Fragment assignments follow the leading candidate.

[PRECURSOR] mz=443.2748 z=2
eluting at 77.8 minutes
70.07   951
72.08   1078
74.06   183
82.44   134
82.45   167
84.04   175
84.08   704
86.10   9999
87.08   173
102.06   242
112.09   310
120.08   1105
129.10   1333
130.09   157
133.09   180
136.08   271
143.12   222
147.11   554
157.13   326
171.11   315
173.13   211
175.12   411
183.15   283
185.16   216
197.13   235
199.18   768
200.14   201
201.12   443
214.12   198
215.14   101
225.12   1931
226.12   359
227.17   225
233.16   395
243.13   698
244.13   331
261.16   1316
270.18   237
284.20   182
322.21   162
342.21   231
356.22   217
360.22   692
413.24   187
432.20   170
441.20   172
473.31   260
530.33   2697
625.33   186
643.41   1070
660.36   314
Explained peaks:
- 72.08: immonium V
- 84.08: immonium K-17
- 86.10: immonium L/I
- 102.06: a1
- 129.10: y1-18
- 130.09: y1-17
- 143.12: internal IG-28
- 147.11: y1
- 171.11: internal IG
- 199.18: internal II-28
- 214.12: internal VN
- 215.14: a2
- 225.12: b2-18
- 227.17: internal II
- 243.13: b2
- 244.13: y2-17
- 261.16: y2
- 270.18: internal GIV
- 284.20: internal IIG
- 322.21: y6(2+)
- 342.21: y3-18
- 356.22: b3
- 360.22: y3
- 413.24: b4
- 473.31: y4
- 530.33: y5
- 643.41: y6
Candidate sequences:
#1 (ac)-SIIGIVNK - 99%
Mods: acetylation on the N-terminus; Molecular formula: C40H72N10O12; Precursor mass error: +2.2 ppm; Bond coverage: 6 of 7; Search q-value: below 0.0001; Protein: Casein kinase I isoform alpha (100114338, A0A7M6UG30); Species: Nasonia vitripennis; Residues whose order the peaks leave open: S1-I2

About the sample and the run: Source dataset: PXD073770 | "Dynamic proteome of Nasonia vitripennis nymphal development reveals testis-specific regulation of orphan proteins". The biological source of the sample is Nasonia vitripennis. Enzymatic digestion was performed using trypsin. Data were collected on Q Exactive HF.